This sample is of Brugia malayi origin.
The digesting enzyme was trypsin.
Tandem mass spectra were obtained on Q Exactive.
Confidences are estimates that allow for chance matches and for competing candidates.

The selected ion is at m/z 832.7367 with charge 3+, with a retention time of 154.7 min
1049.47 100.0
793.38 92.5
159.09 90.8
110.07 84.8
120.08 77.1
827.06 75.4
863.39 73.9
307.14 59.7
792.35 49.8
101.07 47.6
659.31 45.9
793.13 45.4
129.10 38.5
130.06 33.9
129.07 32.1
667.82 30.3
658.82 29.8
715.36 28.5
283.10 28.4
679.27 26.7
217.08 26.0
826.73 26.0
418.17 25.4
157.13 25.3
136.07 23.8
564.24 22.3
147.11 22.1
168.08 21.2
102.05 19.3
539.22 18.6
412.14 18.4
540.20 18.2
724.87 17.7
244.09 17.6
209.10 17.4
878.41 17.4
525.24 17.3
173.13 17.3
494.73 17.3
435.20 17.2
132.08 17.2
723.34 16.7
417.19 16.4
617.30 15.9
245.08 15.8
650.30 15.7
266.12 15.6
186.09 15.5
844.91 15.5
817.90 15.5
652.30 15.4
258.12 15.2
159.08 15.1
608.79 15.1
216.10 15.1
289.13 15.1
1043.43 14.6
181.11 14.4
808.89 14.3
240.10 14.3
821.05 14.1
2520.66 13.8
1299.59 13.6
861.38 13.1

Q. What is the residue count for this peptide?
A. Residue count: 21.

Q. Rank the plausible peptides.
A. QGNEQLAHQLNTLWAIDEQC[Carbamidomethyl]K (99%)

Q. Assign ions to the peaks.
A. {"a1": 101.07, "E immonium": 102.05, "H immonium": 110.07, "y1-H2O": 129.10, "y1": 147.11, "W immonium": 159.09, "b2-H2O": 168.08, "internal AH-CO": 181.11, "b2": 186.09, "internal AH": 209.10, "internal NT": 216.10, "internal DE-CO": 217.08, "internal NE": 244.09, "internal DE": 245.08, "internal WA": 258.12, "internal HQ": 266.12, "b3-NH3": 283.10, "y2-H2O": 289.13, "y2": 307.14, "b4-NH3": 412.14, "y3-H2O": 417.19, "y3-NH3": 418.17, "y3": 435.20, "b9-H2O 2+": 494.73, "y8 2+": 525.24, "b5-H2O": 539.22, "b5-NH3": 540.20, "y4": 564.24, "b11-NH3 2+": 608.79, "b11 2+": 617.30, "b6-H2O": 652.30, "b12-H2O 2+": 658.82, "b12-NH3 2+": 659.31, "b12 2+": 667.82, "y5": 679.27, "b13-H2O 2+": 715.36, "b7-H2O": 723.34, "y6": 792.35, "b14-NH3 2+": 808.89, "precursor-H2O 3+": 826.73, "precursor-NH3 3+": 827.06, "b8-NH3": 861.38, "y7": 863.39, "b8": 878.41, "y8": 1049.47}

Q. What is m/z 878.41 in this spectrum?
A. Assignment for m/z 878.41: b8, i.e. the first 8 residues (QGNEQLAH), charge 1+.

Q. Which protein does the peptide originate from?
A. Bm8928 (Bm8928, A0A0I9N412), residues 105 to 125; the same sequence is also encoded elsewhere (other genes: 1).

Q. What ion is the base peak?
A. The peak at m/z 1049.47 is y8: the last 8 residues (WAIDEQCK), charge 1+.

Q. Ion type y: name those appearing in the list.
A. y1, y2, y3, y4, y5, y6, y7 and y8.